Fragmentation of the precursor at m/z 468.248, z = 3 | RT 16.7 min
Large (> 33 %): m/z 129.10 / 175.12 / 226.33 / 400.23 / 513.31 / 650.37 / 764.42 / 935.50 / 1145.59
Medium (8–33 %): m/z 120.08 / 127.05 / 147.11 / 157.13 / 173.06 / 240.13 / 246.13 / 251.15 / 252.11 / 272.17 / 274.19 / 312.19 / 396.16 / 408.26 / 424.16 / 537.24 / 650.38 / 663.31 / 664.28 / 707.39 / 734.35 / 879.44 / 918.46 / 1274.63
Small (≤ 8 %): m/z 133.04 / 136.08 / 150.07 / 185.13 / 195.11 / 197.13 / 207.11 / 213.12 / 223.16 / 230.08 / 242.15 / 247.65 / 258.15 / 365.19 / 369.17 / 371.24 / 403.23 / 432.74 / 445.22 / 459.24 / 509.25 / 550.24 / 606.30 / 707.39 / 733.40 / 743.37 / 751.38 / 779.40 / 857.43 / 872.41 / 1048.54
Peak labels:
175.12 → y1 +R
274.19 → y2 +V
403.23 → y3 +E
1048.54 → y9
1145.59 → y10 +P
1274.63 → y11 +E
258.15 → b2 +KE
365.19 → b7(2+)
240.13 → b2-H2O
606.30 → b11-NH3(2+)
Ranking:
* KEPSTVSRDEVR	confident, 99%
Bond coverage: 7 of 11
Taxon: Rattus norvegicus
Residues the ladder does not order: S4-S7, R8-D9

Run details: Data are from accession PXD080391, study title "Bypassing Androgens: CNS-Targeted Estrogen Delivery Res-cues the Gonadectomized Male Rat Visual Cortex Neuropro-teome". This one is from Rattus norvegicus. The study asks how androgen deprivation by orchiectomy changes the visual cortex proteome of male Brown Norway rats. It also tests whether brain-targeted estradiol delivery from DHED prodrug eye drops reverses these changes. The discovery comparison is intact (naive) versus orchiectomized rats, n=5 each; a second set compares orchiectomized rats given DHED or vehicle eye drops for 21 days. Conditions of this sample: strain: Brown Norway; material: visual cortex. Peptides were generated by digestion with trypsin. Acquired on Orbitrap Exploris 480.